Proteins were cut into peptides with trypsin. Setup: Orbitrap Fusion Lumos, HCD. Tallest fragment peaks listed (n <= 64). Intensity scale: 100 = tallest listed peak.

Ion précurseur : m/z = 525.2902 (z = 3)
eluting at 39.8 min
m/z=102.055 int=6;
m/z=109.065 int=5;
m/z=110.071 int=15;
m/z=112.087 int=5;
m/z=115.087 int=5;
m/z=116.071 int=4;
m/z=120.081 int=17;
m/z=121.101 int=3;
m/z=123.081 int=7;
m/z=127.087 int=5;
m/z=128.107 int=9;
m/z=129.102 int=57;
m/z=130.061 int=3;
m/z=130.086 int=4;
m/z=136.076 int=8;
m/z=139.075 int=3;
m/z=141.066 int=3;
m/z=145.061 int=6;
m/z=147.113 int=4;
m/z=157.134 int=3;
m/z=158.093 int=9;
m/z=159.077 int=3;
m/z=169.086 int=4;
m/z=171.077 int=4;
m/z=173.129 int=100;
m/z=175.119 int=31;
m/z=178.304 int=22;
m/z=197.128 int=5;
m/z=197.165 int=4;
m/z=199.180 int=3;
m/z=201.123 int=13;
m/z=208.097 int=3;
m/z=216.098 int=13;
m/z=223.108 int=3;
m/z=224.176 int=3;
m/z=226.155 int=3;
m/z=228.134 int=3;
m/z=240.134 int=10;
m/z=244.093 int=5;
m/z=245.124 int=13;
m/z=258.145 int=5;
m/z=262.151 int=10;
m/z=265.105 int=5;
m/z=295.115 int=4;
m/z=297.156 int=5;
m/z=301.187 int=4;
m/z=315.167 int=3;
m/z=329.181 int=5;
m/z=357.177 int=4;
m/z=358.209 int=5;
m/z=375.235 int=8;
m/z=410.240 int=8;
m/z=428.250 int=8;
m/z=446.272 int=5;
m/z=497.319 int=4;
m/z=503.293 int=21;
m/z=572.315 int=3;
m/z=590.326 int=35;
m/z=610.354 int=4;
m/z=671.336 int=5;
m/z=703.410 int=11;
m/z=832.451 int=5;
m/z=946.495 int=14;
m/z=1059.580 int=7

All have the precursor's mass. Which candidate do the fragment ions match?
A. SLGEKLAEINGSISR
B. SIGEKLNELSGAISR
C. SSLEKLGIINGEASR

The answer is B.

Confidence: very strong, 99%
Annotation: 175.119 y1, 262.151 y2, 375.235 y3, 446.272 y4, 503.293 y5, 590.326 y6, 703.410 y7, 832.451 y8, 946.495 y9, 1059.580 y10, 201.123 b2, 258.145 b3, 158.093 y1-17, 245.124 y2-17, 358.209 y3-17, 572.315 y6-18, 240.134 b3-18, 610.354 b6-18, 173.129 a2, 145.061 int(SG), 216.098 int(SGA), 228.134 int(LN), 244.093 int(NE), 297.156 int(GEK-18), 315.167 int(GEK), 329.181 int(LSGA), 357.177 int(LNE), 428.250 int(IGEK), 102.055 imm E, 112.087 imm R-17